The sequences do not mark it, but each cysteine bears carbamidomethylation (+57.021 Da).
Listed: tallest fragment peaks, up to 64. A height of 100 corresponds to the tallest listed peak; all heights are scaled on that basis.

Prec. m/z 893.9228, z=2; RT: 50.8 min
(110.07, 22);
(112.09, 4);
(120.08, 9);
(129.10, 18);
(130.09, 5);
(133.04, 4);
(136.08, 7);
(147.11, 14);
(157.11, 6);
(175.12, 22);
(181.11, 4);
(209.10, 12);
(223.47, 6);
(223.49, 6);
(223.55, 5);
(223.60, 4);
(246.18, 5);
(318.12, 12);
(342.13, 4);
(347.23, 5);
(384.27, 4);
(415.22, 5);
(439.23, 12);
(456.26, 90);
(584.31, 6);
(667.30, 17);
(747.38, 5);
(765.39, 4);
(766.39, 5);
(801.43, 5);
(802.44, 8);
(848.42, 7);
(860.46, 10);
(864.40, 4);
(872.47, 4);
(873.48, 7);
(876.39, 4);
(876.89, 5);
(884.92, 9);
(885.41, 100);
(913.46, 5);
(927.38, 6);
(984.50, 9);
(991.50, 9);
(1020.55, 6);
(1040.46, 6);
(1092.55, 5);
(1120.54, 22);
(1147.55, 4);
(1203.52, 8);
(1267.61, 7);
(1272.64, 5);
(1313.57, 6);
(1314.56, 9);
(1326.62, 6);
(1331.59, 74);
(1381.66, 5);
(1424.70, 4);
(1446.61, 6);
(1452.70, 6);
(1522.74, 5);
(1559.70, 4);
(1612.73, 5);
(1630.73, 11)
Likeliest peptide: RALDQYLMEFNACR [confident]
PTMs: only the fixed ones | Explained intensity: 70% | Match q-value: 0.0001 | Protein match: Complement component C8 alpha chain (C8A, P07357) | Residues: 485-498 | Organism: Homo sapiens | Order not shown by the fragments: none
Peak annotations: 885.41 = p-NH3²⁺, 456.26 = b(4), 1331.59 = y(10), 1120.54 = b(9), 175.12 = y(1), 667.30 = y(5), 439.23 = b(4)-NH3, 318.12 = y(2)-NH3, 1630.73 = y(13), 860.46 = b(7), 991.50 = b(8), 120.08 = imm F, 1314.56 = y(10)-NH3, 884.92 = p-H2O²⁺, 1203.52 = y(9), 1267.61 = b(10), 136.08 = imm Y, 1446.61 = y(11), 927.38 = y(7), 1452.70 = b(12), 584.31 = b(5), 157.11 = y(1)-H2O, 1040.46 = y(8), 1313.57 = y(10)-H2O, 1381.66 = b(11), 747.38 = b(6), 1612.73 = b(13), 1092.55 = a(9), 112.09 = imm R-NH3, 133.04 = imm C(cam), 1424.70 = a(12), 1559.70 = y(12)
Apparently also in the isolation window: VSLDVNHFAPDELTVK [z=2] - 147.11 = y(1), 246.18 = y(2), 347.23 = y(3), 415.22 = b(4), 765.39 = b(7), 801.43 = y(7), 872.47 = y(8)

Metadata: Material from Homo sapiens was analysed. Experimental condition: material: right atrium biopsy; clinical group: mitral valve regurgitation; fraction: 4. The protein sample was treated with trypsin for digestion. These are HCD spectra acquired on Q Exactive.